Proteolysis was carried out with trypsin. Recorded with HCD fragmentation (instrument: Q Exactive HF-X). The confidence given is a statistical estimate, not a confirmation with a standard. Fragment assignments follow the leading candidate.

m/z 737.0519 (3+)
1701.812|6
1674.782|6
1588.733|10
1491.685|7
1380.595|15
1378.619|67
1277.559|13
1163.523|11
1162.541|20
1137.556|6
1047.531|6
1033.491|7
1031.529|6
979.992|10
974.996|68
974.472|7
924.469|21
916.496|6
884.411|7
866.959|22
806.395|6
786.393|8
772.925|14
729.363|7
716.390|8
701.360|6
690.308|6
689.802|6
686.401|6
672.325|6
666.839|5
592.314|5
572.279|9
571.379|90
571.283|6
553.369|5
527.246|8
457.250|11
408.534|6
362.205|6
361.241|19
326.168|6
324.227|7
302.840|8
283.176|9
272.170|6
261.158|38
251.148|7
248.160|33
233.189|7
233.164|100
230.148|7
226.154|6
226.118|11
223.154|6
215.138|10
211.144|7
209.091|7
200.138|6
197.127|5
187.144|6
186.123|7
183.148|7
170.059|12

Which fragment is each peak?
248.160 (y2 +TK); 361.241 (y3 +L); 571.379 (y5 +PL); 686.401 (y6 +D); 916.496 (y8 +MV); 666.839 (y11++ +REM); 716.390 (y12++ +V); 772.925 (y13++ +L); 866.959 (y15++ +GM); 924.469 (y16++ +D); 974.996 (y17++ +T); 1031.529 (y18++ +L); 261.158 (b2 +FL); 362.205 (b3 +T); 230.148 (y2-H2O); 553.369 (y5-H2O); 233.164 (a2); 183.148 (int PL-CO); 187.144 (int LT-CO); 197.127 (int LT-H2O); 211.144 (int PL); 215.138 (int LT); 324.227 (int PLL); 326.168 (int DPL)

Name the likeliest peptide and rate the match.
FLTDGMLVREMMVDPLLTK [99%]

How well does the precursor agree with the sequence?
Using the theoretical m/z of 737.0525, one obtains an error of -0.8 ppm.

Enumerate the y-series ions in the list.
y2, y3, y5, y6, y8, y11, y12, y13, y15, y16, y17 and y18.

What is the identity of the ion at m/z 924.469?
It is y16++ at m/z 924.469: the last 16 residues (DGMLVREMMVDPLLTK), charge 2+.